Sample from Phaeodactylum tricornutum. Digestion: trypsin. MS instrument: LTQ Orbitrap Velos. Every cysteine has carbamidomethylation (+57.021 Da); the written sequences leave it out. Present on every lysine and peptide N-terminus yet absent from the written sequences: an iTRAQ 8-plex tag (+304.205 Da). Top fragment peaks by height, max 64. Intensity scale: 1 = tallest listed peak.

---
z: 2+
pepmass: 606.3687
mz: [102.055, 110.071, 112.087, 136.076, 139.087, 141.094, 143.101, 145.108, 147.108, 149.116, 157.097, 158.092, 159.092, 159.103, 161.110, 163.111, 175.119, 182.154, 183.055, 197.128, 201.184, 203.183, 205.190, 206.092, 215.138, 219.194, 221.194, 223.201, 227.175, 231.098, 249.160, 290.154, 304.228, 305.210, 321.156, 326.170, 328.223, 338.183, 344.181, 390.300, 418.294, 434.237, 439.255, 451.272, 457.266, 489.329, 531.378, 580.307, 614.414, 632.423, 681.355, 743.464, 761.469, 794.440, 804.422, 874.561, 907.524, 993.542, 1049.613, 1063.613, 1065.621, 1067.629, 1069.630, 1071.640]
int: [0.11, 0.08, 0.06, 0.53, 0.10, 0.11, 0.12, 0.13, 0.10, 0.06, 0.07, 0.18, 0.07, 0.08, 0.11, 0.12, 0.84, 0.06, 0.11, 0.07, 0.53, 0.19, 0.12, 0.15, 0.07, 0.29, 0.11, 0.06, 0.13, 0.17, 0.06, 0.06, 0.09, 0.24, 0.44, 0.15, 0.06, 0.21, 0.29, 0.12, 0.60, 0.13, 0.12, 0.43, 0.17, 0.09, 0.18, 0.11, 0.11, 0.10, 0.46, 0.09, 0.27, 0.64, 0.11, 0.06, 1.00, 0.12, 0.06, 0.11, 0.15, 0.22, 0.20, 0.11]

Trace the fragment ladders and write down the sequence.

The precursor at m/z 606.3687 with charge 2+ has a neutral mass of 1210.723 Da.

y series (read from the C-terminus; start 19.018, water plus a proton):
y1 175.119: +156.101 = R
y2 338.183: +163.064 = Y
y3 451.272: +113.089 = L/I
y4 580.307: +129.035 = E
y5 681.355: +101.048 = T
y6 794.440: +113.085 = L/I
MH+ exceeds the last y ion by 417.29, corresponding to L/I with the terminal +304.21

Start at 1.007 (a proton) and follow the b series from the N-terminus:
b1 418.294: +417.287 = L/I with the terminal +304.21
b2 531.378: +113.084 = L/I
b3 632.423: +101.045 = T
b4 761.469: +129.046 = E
b5 874.561: +113.092 = L/I
Between the last b ion and the whole peptide (MH+ - H2O): 319.16 = possibly R + Y

The peptide assignment is ILTEIYR, for which the calculated mass is 1210.723 Da. Note that the steps do not separate L from I.

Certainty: 0.99
Peak assignments:
  175.12 y1
  338.18 y2
  451.27 y3
  580.31 y4
  681.36 y5
  794.44 y6
  418.29 b1
  531.38 b2
  632.42 b3
  761.47 b4
  874.56 b5
  158.09 y1-NH3
  321.16 y2-NH3
  434.24 y3-NH3
  614.41 b3-H2O
  743.46 b4-H2O
  390.30 a1
  197.13 int. LT-H2O
  215.14 int. LT
  231.10 int. TE
  326.17 int. LTE-H2O
  344.18 int. LTE
  457.27 int. LTEI
  102.06 E immonium
  112.09 R-NH3 immonium
  136.08 Y immonium
  305.21 tag ion